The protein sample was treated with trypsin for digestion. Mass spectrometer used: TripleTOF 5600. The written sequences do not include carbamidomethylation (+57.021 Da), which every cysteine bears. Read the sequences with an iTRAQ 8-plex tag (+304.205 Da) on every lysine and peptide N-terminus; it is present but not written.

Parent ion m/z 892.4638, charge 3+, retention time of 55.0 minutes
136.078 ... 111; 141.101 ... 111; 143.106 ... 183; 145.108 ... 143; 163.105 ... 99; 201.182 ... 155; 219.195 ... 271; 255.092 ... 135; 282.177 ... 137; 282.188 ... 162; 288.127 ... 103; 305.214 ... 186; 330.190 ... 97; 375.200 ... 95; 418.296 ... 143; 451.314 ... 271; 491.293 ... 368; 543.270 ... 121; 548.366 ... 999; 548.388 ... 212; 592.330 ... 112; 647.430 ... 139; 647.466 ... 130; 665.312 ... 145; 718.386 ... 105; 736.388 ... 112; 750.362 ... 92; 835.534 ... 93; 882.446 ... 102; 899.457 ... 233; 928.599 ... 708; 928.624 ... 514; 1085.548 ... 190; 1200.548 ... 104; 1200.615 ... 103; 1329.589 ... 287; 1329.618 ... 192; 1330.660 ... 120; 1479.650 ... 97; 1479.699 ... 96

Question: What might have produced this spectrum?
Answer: WTGSYWDEFASLPAIVPK
How sure: almost certain, 99%

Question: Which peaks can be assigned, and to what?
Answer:
y1 +K: 451.31
y2 +P: 548.37
y3 +V: 647.43
y6 +PAI: 928.62
b1 +W: 491.29
b2 +T: 592.33
b4 +GS: 736.39
b5 +Y: 899.46
b6 +W: 1085.55
b7 +D: 1200.55
b8 +E: 1329.62
b4-18: 718.39
internal LPA: 282.18
imm. Y: 136.08
whole tag: 305.21

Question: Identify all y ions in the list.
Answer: y1, y2, y3 and y6.